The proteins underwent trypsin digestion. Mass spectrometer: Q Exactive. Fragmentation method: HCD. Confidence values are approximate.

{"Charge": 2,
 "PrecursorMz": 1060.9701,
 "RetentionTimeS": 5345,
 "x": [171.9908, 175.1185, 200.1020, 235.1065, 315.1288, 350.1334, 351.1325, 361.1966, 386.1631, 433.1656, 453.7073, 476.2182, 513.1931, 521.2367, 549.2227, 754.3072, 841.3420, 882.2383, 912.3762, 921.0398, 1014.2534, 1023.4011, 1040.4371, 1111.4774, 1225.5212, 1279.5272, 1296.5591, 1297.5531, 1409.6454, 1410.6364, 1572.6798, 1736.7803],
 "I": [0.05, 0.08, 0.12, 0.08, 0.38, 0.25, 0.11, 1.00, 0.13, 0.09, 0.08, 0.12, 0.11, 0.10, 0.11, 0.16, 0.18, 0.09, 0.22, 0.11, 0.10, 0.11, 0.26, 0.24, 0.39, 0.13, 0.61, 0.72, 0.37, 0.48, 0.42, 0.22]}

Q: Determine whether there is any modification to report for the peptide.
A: Negative.

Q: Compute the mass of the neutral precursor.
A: It is 2119.926 Da, since (m/z − 1.00728) × 2 gives that value.

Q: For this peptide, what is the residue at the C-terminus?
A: Arginine (R)

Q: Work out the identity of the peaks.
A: y1 at 175.1185, y2 at 361.1966, y3 at 476.2182, y5 at 754.3072, y6 at 841.3420, y7 at 912.3762, y8 at 1040.4371, y9 at 1111.4774, y10 at 1225.5212, y11 at 1296.5591, y12 at 1409.6454, y13 at 1572.6798, b2 at 200.1020, b3 at 315.1288, b4 at 386.1631, b5 at 549.2227, y8-NH3 at 1023.4011, y11-NH3 at 1279.5272, a5 at 521.2367, int. AY at 235.1065, int. DAY at 350.1334, int. DAYY at 513.1931, y11+i at 1297.5531

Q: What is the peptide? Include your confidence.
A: AQDAYYLANAQASYDDWR (confidence 0.99)

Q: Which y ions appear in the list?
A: y1, y2, y3, y5, y6, y7, y8, y9, y10, y11, y12 and y13.

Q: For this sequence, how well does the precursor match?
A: From the calculated m/z, 1060.9691, an error of +1.0 ppm follows.

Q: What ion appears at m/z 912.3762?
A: The identity of the m/z 912.3762 peak is y7: the last 7 residues (ASYDDWR), charge 1+.

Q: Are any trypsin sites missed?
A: Zero missed sites.